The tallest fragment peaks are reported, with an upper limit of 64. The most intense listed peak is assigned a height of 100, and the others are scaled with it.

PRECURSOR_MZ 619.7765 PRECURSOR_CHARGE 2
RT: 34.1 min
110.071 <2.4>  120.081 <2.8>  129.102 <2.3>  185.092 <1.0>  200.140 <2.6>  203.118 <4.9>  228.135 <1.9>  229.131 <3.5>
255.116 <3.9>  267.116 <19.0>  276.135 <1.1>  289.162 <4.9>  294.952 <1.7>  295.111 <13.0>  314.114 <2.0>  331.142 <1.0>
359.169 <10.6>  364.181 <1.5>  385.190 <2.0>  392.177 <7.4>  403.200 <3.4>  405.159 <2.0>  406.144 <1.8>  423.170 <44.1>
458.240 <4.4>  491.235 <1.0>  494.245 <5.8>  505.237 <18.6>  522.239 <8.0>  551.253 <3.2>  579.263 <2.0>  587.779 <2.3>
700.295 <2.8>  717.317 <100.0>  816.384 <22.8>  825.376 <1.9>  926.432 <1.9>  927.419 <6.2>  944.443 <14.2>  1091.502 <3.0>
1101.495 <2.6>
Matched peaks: y7 (717.317), b3 (423.170), y8 (816.384), a2 (267.116), y5 (505.237), y9 (944.443), b2 (295.111), b3-64 (359.169), b4 (522.239), y9-17 (927.419), a4 (494.245), y3 (289.162), b4-64 (458.240), y10 (1091.502), y7-17 (700.295), Imm-F (120.081), internal-QV-28 (200.140), p-64^2 (587.779), b3-18 (405.159), internal-QV (228.135), y9-18 (926.432), b3-17 (406.144), internal-FQ (276.135)
Match: M[Oxidation]FQVPDSEGGR (0.99)
Modified residues: oxidation on M1
Chemical formula: C51H79N15O19S
Intensity explained: 86%
Source protein: Jupiter microtubule associated homolog 2 (JPT2, Q9H910)
Location: 1-11
Stretches of unproven order: P5-D6, S7-E8, G9-R11

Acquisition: The biological material was derived from Homo sapiens. Digestion was done with trypsin. How were the ions fragmented? By HCD.